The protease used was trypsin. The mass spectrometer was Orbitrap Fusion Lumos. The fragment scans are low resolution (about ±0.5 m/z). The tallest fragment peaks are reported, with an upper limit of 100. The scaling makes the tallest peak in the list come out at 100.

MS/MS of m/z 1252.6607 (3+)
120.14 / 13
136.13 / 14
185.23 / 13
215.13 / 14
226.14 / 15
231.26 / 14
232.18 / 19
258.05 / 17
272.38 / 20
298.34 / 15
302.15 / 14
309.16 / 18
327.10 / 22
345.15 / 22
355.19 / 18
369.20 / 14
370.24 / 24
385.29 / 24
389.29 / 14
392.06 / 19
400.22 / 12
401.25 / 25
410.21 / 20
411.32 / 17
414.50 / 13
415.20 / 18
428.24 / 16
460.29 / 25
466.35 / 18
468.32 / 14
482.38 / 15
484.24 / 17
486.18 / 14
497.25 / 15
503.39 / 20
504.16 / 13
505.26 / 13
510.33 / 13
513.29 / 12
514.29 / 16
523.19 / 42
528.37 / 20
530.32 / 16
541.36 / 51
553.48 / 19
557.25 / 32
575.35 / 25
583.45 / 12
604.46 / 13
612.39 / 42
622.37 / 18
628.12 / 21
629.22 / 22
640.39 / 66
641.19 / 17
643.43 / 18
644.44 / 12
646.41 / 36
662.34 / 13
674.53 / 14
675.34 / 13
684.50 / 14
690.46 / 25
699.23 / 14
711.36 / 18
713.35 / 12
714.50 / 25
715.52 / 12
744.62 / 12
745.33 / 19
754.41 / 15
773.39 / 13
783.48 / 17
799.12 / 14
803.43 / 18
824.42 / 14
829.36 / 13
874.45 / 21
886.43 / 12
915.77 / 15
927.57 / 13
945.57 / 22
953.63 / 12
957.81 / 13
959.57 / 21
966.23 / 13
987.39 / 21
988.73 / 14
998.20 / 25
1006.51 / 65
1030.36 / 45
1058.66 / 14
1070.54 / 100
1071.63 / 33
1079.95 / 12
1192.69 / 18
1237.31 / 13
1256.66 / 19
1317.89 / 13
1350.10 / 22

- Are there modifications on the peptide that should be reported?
  Yes, as follows: carbamidomethylation on C2 and oxidation on M34.

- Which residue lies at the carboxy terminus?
  Arginine [R].

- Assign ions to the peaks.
  272.38 y2; 385.29 y3; 773.39 y7; 886.43 y8; 1070.54 y10; 1256.66 y12; 1030.36 y20(2+); 1079.95 y21(2+); 1237.31 y24(2+); 1350.10 y27(2+); 232.18 b2; 345.15 b3; 460.29 b4; 575.35 b5; 646.41 b6; 745.33 b7; 874.45 b8; 987.39 b9; 1058.66 b10; 514.29 y4-H2O; 327.10 b3-H2O; 557.25 b5-H2O; 1071.63 y10+i

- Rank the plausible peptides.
    AC[+57.0215]LDDAVELAPGATTLVPTGLAIHIADPSLAAVM[+15.9949]LPR, probability 0.99

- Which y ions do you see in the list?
  y2, y3, y7, y8, y10, y12, y20, y21, y24 and y27.